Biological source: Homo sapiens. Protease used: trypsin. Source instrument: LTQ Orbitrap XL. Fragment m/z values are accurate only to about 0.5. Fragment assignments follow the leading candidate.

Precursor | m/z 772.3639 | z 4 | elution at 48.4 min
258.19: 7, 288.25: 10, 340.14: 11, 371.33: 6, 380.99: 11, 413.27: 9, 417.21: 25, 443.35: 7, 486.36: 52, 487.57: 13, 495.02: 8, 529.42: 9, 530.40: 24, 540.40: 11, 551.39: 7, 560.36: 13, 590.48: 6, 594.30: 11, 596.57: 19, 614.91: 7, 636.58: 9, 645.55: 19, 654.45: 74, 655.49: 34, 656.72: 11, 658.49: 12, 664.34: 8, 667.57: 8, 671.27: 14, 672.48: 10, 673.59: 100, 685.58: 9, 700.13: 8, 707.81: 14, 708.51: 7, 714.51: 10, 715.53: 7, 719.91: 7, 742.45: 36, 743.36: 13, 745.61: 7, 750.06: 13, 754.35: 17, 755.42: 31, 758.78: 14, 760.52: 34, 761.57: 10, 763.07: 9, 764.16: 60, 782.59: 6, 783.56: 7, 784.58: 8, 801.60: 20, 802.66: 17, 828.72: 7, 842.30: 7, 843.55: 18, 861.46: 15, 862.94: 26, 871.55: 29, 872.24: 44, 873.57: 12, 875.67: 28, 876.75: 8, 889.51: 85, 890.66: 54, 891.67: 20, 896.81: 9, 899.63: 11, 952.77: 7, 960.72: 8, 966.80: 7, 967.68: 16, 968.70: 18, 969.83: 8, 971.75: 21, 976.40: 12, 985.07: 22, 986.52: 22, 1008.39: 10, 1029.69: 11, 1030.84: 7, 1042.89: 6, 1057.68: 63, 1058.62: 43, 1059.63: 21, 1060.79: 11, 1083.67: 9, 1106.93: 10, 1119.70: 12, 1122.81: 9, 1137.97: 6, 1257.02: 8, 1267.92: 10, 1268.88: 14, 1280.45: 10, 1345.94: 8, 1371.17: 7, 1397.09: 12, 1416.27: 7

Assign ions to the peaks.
{"y2": 288.25, "y6++": 380.99, "y3": 417.21, "y4": 530.40, "y9++": 560.36, "b10++": 594.30, "y5": 645.55, "b11++": 658.49, "y11++": 673.59, "y6-H2O": 742.45, "y6-H2O isotope": 743.36, "y6": 760.52, "y6 isotope": 761.57, "b15++": 871.55, "y7": 875.67, "y7 isotope": 876.75, "b19++": 1106.93, "y9": 1119.70}

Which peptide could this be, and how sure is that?
LTEENTTLREQVEPTPEDEDDDIELR
Certainty: 99%

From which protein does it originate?
Retrotransposon-derived protein PEG10 (PEG10, Q86TG7), residues 37 to 62.